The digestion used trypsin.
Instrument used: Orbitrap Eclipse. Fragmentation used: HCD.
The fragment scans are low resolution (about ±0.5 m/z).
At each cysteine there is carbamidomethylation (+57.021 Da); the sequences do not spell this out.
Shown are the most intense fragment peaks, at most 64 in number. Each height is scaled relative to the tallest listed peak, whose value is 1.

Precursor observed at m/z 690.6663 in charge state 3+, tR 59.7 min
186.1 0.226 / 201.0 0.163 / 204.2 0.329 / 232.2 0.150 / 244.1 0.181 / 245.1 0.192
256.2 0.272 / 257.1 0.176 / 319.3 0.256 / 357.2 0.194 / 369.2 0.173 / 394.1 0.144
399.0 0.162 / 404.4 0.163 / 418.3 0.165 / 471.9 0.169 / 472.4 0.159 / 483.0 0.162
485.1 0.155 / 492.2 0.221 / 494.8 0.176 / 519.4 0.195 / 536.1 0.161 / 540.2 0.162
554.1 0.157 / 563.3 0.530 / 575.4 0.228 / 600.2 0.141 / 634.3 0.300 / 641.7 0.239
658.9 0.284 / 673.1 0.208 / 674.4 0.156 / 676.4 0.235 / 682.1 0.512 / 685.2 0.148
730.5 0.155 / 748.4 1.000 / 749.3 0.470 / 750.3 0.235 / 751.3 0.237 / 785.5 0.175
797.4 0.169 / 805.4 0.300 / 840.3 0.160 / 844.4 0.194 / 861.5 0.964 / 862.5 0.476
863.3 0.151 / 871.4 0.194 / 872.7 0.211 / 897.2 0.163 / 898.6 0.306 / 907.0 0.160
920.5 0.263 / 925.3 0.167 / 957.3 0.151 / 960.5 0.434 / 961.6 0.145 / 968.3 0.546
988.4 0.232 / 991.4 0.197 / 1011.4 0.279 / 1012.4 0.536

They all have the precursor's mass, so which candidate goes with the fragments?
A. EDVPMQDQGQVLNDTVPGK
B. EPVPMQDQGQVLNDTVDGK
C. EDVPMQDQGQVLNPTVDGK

B: EPVPMQDQGQVLNDTVDGK. Matched b and y ions stand at 7 for A, 13 for B and 9 for C.

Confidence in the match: 0.99
Labelled peaks: {"y_7": 748.4, "y_8": 861.5, "y_8 M+1": 862.5, "y_7 M+1": 749.3, "y_9": 960.5, "y_2": 204.2, "y_6": 634.3, "y_3": 319.3, "y_5": 519.4, "y_8-NH3": 844.4, "b_7": 797.4, "b_8": 925.3, "y_4": 418.3, "y_9 M+1": 961.6}